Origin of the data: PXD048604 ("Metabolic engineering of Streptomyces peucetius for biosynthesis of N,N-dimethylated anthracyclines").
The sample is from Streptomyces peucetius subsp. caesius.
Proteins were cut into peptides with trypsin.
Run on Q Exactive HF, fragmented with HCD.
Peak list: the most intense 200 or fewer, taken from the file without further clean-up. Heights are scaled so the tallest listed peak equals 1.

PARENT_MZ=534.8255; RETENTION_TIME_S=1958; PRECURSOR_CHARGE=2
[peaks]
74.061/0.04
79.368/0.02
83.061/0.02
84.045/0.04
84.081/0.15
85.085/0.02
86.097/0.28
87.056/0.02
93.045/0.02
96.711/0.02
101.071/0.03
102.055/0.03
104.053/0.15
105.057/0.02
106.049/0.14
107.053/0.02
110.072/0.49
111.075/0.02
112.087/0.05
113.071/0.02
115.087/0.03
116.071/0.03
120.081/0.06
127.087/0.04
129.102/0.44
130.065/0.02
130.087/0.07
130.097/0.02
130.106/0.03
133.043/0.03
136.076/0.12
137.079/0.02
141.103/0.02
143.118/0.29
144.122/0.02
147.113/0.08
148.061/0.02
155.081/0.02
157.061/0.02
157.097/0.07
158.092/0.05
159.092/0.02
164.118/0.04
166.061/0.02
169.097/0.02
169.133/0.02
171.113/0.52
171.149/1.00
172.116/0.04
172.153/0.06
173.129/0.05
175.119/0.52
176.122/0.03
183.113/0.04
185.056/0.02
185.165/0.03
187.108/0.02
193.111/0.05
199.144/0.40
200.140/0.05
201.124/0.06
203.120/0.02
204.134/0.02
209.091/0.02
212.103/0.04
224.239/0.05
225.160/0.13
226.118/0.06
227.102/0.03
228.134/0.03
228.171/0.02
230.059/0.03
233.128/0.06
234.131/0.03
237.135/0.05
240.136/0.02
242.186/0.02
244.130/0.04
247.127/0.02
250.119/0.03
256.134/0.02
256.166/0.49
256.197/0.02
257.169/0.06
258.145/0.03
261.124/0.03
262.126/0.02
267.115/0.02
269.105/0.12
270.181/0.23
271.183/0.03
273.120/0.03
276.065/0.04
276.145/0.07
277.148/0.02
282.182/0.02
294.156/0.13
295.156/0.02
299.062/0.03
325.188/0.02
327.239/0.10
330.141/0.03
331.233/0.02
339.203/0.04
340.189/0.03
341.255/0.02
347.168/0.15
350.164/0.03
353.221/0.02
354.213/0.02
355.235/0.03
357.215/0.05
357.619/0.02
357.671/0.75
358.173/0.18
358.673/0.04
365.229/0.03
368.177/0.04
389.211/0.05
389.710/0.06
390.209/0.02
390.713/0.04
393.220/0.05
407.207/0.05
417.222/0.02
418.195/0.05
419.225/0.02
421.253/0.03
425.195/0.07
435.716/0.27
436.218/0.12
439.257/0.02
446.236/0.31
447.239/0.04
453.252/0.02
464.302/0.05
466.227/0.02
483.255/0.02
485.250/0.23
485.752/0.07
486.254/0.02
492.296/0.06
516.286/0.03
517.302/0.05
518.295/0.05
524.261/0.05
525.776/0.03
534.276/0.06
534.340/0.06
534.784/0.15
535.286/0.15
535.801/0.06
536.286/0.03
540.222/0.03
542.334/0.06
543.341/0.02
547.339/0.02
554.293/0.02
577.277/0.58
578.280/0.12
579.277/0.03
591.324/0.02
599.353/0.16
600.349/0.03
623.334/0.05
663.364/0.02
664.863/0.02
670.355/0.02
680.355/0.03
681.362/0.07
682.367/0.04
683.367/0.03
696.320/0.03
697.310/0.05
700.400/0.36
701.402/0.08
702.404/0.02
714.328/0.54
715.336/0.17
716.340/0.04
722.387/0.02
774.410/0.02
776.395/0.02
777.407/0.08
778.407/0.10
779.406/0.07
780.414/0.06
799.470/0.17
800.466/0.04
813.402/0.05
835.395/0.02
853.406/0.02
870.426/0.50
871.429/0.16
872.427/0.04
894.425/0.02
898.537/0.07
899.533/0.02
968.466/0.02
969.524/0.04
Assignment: VAVVTGPNLAK
Match confidence: very strong
Modifications: none; Calculated mass: 1067.6339 Da; Precursor error: +2.4 ppm; Intensity explained: 20%; Protein: Glycerol-3-phosphate dehydrogenase [NAD(P)+] (gpsA, A0ABY6IG04); Organism: Streptomyces peucetius; Neutral mass: 1067.636 Da; Order not shown by the fragments: V1-A2, P7-N8, L9-A10
Ions assigned: 147.113: y1; 331.233: y3; 542.334: y5; 599.353: y6; 700.400: y7; 799.470: y8; 898.537: y9; 171.113: b2; 270.181: b3; 129.102: y1-H2O; 130.087: y1-NH3; 200.140: y2-H2O; 201.124: y2-NH3; 143.118: a2; 242.186: a3; 74.061: immonium T; 84.081: immonium K-NH3; 86.097: immonium L/I; 87.056: immonium N; 85.085: immonium K-NH3+i; 144.122: a2+i; 172.116: b2+i; 271.183: b3+i; 543.341: y5+i; 701.402: y7+i; 702.404: y7+2i; 899.533: y9+i